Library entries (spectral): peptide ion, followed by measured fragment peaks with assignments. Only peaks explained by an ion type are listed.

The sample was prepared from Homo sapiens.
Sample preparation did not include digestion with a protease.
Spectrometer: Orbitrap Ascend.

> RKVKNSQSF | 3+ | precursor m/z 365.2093
```text
mz: 120.081, int: 100 immonium F
mz: 166.086, int: 49 y(1)
mz: 183.634, int: 1 b(3)-H2O(2+)
mz: 198.087, int: 3 int SQ-H2O
mz: 202.083, int: 1 int NS
mz: 216.098, int: 3 int SQ
mz: 235.108, int: 4 y(2)-H2O
mz: 253.119, int: 16 y(2)
mz: 268.177, int: 2 b(2)-NH3
mz: 285.204, int: 5 b(2)
mz: 304.703, int: 4 b(5)-H2O(2+)
mz: 305.194, int: 3 b(5)-NH3(2+)
mz: 347.167, int: 1 y(6)-NH3(2+)
mz: 348.219, int: 4 b(6)-H2O(2+)
mz: 356.277, int: 4 a(3)
mz: 384.272, int: 7 b(3)
mz: 412.249, int: 4 b(7)-H2O(2+)
mz: 455.765, int: 6 b(8)-H2O(2+)
mz: 512.369, int: 11 b(4)
mz: 609.383, int: 2 b(5)-NH3
mz: 626.409, int: 8 b(5)
mz: 695.432, int: 2 b(6)-H2O
mz: 696.419, int: 7 b(6)-NH3
mz: 713.443, int: 17 b(6)
mz: 824.473, int: 16 b(7)-NH3
mz: 841.501, int: 14 b(7)
mz: 911.507, int: 24 b(8)-NH3
mz: 928.533, int: 25 b(8)
```
Certainty: 99%

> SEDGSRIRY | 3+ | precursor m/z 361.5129
```text
mz: 136.076, int: 13 immonium Y
mz: 145.061, int: 2 int GS
mz: 182.082, int: 4 y(1)
mz: 189.087, int: 27 a(2)
mz: 199.071, int: 2 b(2)-H2O
mz: 217.082, int: 7 b(2)
mz: 270.193, int: 2 int RI
mz: 301.162, int: 2 int GSR
mz: 304.189, int: 2 y(4)(2+)
mz: 321.155, int: 3 y(2)-NH3
mz: 338.183, int: 6 y(2)
mz: 339.190, int: 2 y(5)-NH3(2+)
mz: 416.189, int: 1 int DGSR
mz: 424.722, int: 2 y(7)-H2O(2+)
mz: 425.218, int: 4 y(7)-NH3(2+)
mz: 451.265, int: 6 y(3)
mz: 590.343, int: 5 y(4)-NH3
mz: 677.374, int: 4 y(5)-NH3
mz: 734.394, int: 8 y(6)-NH3
mz: 751.421, int: 100 y(6)
mz: 866.448, int: 84 y(7)
mz: 977.484, int: 19 y(8)-H2O
mz: 995.491, int: 30 y(8)
```
Certainty: 99%

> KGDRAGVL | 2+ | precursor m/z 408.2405
```text
mz: 112.087, int: 1 immonium R-NH3
mz: 132.102, int: 6 y(1)
mz: 169.098, int: 2 b(2)-NH3
mz: 284.646, int: 2 b(6)-NH3(2+)
mz: 399.234, int: 2 precursor-H2O(2+)
mz: 457.254, int: 1 b(4)
mz: 515.330, int: 6 y(5)
mz: 528.291, int: 4 b(5)
mz: 568.281, int: 10 b(6)-NH3
mz: 585.309, int: 4 b(6)
mz: 630.359, int: 7 y(6)
mz: 656.386, int: 27 a(7)
mz: 667.353, int: 19 b(7)-NH3
mz: 684.380, int: 20 b(7)
mz: 687.379, int: 100 y(7)
mz: 815.477, int: 53 precursor
```
Certainty: 95%

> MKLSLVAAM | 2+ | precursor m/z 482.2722
```text
mz: 150.058, int: 100 y(1)
mz: 221.096, int: 59 y(2)
mz: 260.143, int: 14 b(2)
mz: 284.197, int: 5 int LVA
mz: 292.131, int: 5 y(3)
mz: 296.198, int: 8 int LSL-H2O
mz: 300.191, int: 10 int SLV
mz: 314.207, int: 7 int LSL
mz: 371.231, int: 8 int SLVA
mz: 373.225, int: 14 b(3)
mz: 391.204, int: 7 y(4)
mz: 413.273, int: 7 int LSLV
mz: 573.341, int: 7 b(5)
mz: 672.411, int: 35 b(6)
mz: 725.441, int: 14 b(7)-H2O
mz: 743.450, int: 99 b(7)
mz: 814.488, int: 53 b(8)
mz: 832.494, int: 12 y(8)
```
Certainty: 99%